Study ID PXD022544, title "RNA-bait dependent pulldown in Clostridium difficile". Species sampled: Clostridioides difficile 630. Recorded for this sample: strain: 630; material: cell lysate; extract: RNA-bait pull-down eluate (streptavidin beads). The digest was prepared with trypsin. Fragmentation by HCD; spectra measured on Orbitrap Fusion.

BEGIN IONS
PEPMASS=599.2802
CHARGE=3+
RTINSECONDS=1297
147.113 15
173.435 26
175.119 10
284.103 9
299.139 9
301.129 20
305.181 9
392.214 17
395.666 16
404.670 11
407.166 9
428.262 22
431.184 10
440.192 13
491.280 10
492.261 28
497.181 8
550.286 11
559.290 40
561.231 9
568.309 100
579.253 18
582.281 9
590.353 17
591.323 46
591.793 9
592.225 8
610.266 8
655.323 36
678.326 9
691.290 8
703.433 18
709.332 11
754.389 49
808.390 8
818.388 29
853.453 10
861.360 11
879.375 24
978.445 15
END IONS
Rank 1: YHPHGDTAVYYAM[Oxidation]VR - 99%
Mods: oxidation on M13; Monoisotopic mass: 1794.8148 Da; Precursor mass error: +2.2 ppm; Share of listed intensity explained: 51%; Bonds covered: 7 of 14; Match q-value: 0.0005; Protein: DNA gyrase subunit A (gyrA, Q18C90); Residues: 76-90; Taxon: Clostridioides difficile; Neutral mass: 1794.819 Da; Order not fixed by the main ion series: Y1-H2, P3-T7, A12-V14
Peak annotations: 175.119 y(1); 492.261 y(4); 655.323 y(5); 818.388 y(6); 301.129 b(2); 404.670 b(7)++; 879.375 b(8); 440.192 b(8)++; 978.445 b(9); 428.262 y(4)-CH4SO; 591.323 y(5)-CH4SO; 754.389 y(6)-CH4SO; 853.453 y(7)-CH4SO; 395.666 b(7)-H2O++; 861.360 b(8)-H2O; 431.184 b(8)-H2O++; 407.166 int PHGD; 579.253 int PHGDTA